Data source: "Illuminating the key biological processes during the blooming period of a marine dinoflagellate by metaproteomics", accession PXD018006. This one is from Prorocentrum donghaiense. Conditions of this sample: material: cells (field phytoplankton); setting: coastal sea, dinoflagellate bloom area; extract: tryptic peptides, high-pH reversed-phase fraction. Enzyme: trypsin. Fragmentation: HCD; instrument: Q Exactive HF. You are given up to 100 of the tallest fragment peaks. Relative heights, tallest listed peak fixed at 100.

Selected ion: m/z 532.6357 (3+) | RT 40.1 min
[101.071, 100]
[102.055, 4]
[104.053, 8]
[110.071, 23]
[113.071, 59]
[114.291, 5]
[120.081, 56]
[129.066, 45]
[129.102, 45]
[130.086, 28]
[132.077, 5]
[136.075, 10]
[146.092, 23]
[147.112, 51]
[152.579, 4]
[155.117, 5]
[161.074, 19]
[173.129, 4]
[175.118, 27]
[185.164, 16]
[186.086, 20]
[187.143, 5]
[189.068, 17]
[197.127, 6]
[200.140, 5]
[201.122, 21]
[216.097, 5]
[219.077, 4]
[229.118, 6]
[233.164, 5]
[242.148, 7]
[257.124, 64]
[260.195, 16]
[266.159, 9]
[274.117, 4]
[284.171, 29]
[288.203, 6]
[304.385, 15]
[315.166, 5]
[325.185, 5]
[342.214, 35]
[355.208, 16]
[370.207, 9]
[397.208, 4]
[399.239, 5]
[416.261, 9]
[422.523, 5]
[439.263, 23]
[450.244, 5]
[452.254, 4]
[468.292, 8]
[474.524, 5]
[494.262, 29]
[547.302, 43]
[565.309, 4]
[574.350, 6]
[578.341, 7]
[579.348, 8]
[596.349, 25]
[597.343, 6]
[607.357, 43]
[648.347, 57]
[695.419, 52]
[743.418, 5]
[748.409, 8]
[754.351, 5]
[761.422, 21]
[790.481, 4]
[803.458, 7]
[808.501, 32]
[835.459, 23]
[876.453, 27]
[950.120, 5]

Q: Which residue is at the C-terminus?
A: R = arginine.

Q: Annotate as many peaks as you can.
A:
101.071  immonium Q
104.053  immonium M
175.118  y1
200.140  b2
288.203  y2
325.185  b4-NH3
342.214  b4
397.208  internal-PALD
399.239  y3-NH3
416.261  y3
439.263  b5
494.262  internal-PPALD
547.302  y4
607.357  b7
648.347  y5
743.418  y6-H2O
761.422  y6
835.459  b9
876.453  y7

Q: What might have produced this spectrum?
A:
#1 KAAAPPALDLTMQLR (very strong, 99%)

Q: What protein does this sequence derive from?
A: Uncharacterized protein (PCOR1329_LOCUS65263, A0ABN9XRI3, Prorocentrum cordatum), residues 140 to 154.